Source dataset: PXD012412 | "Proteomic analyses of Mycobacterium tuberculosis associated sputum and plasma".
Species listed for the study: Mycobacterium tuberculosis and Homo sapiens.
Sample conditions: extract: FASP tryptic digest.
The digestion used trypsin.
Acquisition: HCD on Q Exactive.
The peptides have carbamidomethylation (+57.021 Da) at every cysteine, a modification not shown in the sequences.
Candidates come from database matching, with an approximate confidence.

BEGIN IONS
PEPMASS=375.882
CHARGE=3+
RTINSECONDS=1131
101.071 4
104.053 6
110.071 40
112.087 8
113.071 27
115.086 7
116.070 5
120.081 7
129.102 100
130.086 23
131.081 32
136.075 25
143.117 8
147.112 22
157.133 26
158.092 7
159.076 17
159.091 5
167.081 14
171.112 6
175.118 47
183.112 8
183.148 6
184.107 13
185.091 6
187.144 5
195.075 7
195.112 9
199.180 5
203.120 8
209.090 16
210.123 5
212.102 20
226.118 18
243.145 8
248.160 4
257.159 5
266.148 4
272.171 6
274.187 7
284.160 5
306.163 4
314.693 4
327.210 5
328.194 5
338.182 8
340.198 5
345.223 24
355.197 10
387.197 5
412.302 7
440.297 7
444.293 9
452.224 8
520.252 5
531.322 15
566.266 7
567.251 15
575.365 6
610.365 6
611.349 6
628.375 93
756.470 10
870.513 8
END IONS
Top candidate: GTPNKPSVAVR, probability 0.99
Chemical formula: C48H84N16O15; Monoisotopic mass: 1124.6302 Da; Explained intensity: 38%; Cleavages seen: 9 of 10; Organism: Homo sapiens; Neutral mass: 1124.624 Da; Cleavage: one end was not made by the enzyme; Stretches of unproven order: G1-T2
Annotated peaks: 175.118 (y1) | 274.187 (y2) | 345.223 (y3) | 444.293 (y4) | 531.322 (y5) | 628.375 (y6) | 314.693 (y6++) | 756.470 (y7) | 870.513 (y8) | 159.076 (b2) | 158.092 (y1-NH3) | 257.159 (y2-NH3) | 327.210 (y3-H2O) | 328.194 (y3-NH3) | 610.365 (y6-H2O) | 611.349 (y6-NH3) | 131.081 (a2) | 266.148 (int PSV-H2O) | 284.160 (int PSV) | 340.198 (int PNK) | 355.197 (int PSVA) | 112.087 (imm R-NH3)